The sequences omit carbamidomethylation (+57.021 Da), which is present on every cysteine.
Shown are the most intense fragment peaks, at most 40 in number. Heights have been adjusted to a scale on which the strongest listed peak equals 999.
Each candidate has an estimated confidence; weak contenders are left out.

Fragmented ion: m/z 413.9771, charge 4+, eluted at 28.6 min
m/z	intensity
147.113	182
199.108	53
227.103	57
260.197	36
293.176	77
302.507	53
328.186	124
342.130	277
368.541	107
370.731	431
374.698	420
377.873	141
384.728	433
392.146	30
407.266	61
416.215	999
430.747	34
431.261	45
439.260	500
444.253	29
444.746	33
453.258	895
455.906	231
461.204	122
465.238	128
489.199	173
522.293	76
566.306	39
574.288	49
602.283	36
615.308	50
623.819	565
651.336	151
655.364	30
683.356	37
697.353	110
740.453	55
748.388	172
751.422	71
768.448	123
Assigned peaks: 147.113 y1 | 260.197 y2 | 407.266 y3 | 522.293 y4 | 651.336 y5 | 748.388 y6 | 374.698 y6++ | 655.364 b6 | 328.186 b6++ | 768.448 b7 | 384.728 b7++ | 453.258 b8++ | 302.507 b8+++ | 566.306 b10++ | 377.873 b10+++ | 623.819 b11++ | 416.215 b11+++ | 697.353 b12++ | 465.238 b12+++ | 751.422 b7-NH3 | 444.253 b8-H2O++ | 444.746 b8-NH3++ | 615.308 b11-NH3++ | 740.453 a7 | 199.108 int. PT | 227.103 int. PE | 342.130 int. PED | 392.146 int. EDF | 489.199 int. PEDF | 602.283 int. PEDFI
Best match: RRPTSGLHPEDFIK - 0.99
Monoisotopic mass: 1651.8794 Da; Protein's organism: Homo sapiens; Order not fixed by the main ion series: R1-G6

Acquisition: Species listed for the study: Homo sapiens and Mus musculus. Recorded for this sample: genotype: JMJD5 catalytically dead mutant. The peptides come from proteins digested with trypsin. Mass spectrometer: Orbitrap Fusion Lumos. Fragmentation method: HCD.